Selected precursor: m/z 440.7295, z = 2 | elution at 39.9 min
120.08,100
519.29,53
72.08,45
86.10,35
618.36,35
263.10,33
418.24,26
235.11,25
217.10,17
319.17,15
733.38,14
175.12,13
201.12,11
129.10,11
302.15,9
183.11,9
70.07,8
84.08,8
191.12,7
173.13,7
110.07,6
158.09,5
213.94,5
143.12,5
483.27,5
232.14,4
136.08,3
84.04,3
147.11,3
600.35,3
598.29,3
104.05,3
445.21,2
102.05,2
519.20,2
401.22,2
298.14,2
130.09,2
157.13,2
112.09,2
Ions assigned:
m/z 72.08: imm(V)
m/z 112.09: imm(R-NH3)
m/z 120.08: imm(F)
m/z 158.09: y1-NH3
m/z 173.13: int VT-CO
m/z 175.12: y1
m/z 183.11: int VT-H2O
m/z 201.12: int VT
m/z 232.14: y2
m/z 235.11: a2
m/z 263.10: b2
m/z 302.15: y3-NH3
m/z 319.17: y3
m/z 401.22: y4-NH3
m/z 418.24: y4
m/z 445.21: b4-H2O
m/z 519.29: y5
m/z 600.35: y6-H2O
m/z 618.36: y6
m/z 733.38: y7
Sequence: FDVTVSGR
Match confidence: near certain
Precursor mass error: -0.7 ppm
Share of listed intensity explained: 76%
Backbone bonds with an ion: 7 of 7
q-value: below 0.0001

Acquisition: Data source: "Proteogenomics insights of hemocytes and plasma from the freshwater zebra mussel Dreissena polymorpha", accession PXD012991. The sample material stems from Dreissena polymorpha. Protein digestion was performed with trypsin. MS instrument: Q Exactive.